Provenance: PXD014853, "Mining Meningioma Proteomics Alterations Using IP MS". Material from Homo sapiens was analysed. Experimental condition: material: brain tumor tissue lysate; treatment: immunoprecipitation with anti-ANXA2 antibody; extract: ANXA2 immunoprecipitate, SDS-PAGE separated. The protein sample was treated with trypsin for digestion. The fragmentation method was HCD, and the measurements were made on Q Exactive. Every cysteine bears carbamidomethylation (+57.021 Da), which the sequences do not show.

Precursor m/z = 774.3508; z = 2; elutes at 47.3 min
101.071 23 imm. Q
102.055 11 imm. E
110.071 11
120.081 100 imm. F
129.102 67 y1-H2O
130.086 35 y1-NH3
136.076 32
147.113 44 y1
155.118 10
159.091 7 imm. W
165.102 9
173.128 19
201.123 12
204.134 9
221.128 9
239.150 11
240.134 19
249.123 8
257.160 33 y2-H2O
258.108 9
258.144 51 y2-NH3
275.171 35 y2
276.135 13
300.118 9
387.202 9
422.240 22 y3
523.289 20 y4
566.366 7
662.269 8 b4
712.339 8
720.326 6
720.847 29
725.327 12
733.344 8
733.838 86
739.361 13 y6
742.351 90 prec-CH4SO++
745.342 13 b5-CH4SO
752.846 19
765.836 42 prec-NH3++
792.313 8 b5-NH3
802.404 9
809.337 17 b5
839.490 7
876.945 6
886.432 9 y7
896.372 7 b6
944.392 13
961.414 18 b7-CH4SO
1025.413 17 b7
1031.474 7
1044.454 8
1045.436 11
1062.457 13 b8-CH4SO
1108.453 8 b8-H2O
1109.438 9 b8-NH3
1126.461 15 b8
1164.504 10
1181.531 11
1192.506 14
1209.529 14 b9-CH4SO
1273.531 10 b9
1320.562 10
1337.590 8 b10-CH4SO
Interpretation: [+43.0058]-M[+15.9949]REWFSETFQK
Reliability: more likely than not, 70%
Alternative assignments: something else [less likely, 30%]
Measured neutral mass: 1546.687 Da